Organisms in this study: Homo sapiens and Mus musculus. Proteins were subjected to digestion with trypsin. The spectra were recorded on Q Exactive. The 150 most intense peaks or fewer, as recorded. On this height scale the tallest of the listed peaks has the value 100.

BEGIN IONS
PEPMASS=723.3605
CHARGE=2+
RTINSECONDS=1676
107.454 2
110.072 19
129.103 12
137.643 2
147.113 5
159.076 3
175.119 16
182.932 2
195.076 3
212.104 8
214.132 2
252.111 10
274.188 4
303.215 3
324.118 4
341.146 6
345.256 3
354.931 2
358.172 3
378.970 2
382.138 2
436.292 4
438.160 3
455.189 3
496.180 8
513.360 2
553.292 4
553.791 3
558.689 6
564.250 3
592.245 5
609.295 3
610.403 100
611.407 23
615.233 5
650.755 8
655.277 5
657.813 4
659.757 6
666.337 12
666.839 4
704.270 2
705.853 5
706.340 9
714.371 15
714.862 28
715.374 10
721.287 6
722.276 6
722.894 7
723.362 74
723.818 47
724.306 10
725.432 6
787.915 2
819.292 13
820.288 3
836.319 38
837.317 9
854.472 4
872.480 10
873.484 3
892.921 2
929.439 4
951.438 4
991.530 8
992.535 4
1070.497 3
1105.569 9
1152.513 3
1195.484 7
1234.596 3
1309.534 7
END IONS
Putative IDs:
1. NPENHEDPPLKR | almost certain, 99%
Modified residues: none
Molecular formula: C61H96N20O21
Theoretical neutral mass: 1444.7059 Da
Precursor error: +0.4 ppm
Share of listed intensity explained: 62%
Backbone bonds with an ion: 9 of 11
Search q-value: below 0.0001
Species: Homo sapiens
Neutral mass: 1444.706 Da
Residues the ladder does not order: P8-L10
Ions assigned:
| m/z | ion |
|---|---|
| 110.072 | imm(H) |
| 175.119 | y1 |
| 195.076 | b2-NH3 |
| 212.104 | b2 |
| 252.111 | int. NH |
| 303.215 | y2 |
| 324.118 | b3-NH3 |
| 341.146 | b3 |
| 382.138 | int. HED |
| 436.292 | int. PPLK |
| 438.160 | b4-NH3 |
| 455.189 | b4 |
| 496.180 | int. NHED |
| 553.292 | y9++ |
| 553.791 | y9++ 13C |
| 564.250 | a5 |
| 592.245 | b5 |
| 609.295 | y10-NH3++ |
| 610.403 | y5 |
| 611.407 | y5 13C |
| 666.337 | y11++ |
| 666.839 | y11++ 13C |
| 704.270 | b6-NH3 |
| 721.287 | b6 |
| 722.276 | int. PENHED |
| 723.362 | prec++ |
| 725.432 | y6 |
| 819.292 | b7-NH3 |
| 836.319 | b7 |
| 837.317 | b7 13C |
| 854.472 | y7 |
| 991.530 | y8 |
| 992.535 | y8 13C |
| 1105.569 | y9 |